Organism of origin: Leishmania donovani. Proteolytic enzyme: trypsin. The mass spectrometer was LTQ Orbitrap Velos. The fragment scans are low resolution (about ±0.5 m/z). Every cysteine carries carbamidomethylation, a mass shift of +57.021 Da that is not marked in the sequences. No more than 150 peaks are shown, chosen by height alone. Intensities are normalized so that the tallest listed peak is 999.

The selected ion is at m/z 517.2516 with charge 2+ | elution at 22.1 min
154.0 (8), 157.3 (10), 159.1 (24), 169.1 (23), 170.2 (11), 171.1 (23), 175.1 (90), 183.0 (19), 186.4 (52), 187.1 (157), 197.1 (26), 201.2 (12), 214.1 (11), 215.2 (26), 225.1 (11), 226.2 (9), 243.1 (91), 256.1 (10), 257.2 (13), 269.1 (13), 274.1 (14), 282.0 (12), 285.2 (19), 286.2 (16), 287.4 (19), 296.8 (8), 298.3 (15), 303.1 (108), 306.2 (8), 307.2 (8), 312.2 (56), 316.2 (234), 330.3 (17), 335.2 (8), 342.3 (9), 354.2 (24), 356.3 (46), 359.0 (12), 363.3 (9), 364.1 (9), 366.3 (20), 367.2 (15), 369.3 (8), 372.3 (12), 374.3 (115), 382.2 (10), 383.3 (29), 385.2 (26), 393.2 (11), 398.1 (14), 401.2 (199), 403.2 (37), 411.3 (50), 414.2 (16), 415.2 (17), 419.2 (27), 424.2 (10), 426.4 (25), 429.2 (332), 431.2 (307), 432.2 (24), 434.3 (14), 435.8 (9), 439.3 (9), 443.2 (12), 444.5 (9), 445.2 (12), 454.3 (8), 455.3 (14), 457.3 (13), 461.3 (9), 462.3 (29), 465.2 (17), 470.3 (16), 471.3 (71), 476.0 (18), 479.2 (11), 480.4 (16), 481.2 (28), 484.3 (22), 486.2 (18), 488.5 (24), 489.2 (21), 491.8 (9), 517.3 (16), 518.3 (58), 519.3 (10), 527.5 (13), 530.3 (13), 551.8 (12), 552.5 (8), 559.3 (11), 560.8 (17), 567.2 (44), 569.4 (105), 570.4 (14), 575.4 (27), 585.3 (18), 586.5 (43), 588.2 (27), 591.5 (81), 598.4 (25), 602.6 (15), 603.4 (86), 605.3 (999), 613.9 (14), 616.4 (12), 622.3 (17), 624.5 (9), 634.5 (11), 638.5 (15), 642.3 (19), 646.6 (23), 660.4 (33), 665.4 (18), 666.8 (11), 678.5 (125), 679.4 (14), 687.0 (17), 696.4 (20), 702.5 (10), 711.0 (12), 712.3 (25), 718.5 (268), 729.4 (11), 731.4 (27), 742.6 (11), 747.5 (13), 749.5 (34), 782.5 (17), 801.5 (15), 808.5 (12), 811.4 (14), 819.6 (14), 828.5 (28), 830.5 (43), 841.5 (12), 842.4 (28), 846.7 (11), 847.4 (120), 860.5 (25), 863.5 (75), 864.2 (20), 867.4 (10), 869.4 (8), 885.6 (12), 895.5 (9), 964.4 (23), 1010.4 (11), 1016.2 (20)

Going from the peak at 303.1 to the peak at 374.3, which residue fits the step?
Gap 71.2: alanine (A), residue mass 71.0.

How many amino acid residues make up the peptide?
A total of 10 residues.

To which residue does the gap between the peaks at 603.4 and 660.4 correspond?
Here the gap is 57.0, a match for glycine (G) with its residue mass of 57.0.

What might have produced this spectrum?
GEEISSGAQR - 99%

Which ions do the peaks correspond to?
159.1 a2, 169.1 b2-H2O, 175.1 y1, 187.1 b2, 303.1 y2, 316.2 b3, 356.3 y3-H2O, 374.3 y3, 401.2 a4, 411.3 b4-H2O, 429.2 b4, 431.2 y4, 432.2 y4+i, 588.2 y6-NH3, 603.4 b6, 605.3 y6, 660.4 b7, 718.5 y7, 731.4 b8, 842.4 b9-NH3, 847.4 y8

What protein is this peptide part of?
aspartate--tRNA ligase (CGC21_35050, A0A3Q8IHQ2), residues 471 to 480 (shared; other genes: 1).

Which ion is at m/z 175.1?
m/z 175.1, ion y1, the last residue (R), charge 1+.

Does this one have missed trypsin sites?
Missed sites: 0.

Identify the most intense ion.
m/z 605.3 is identified as y6, representing the last 6 residues (SSGAQR), charge 1+.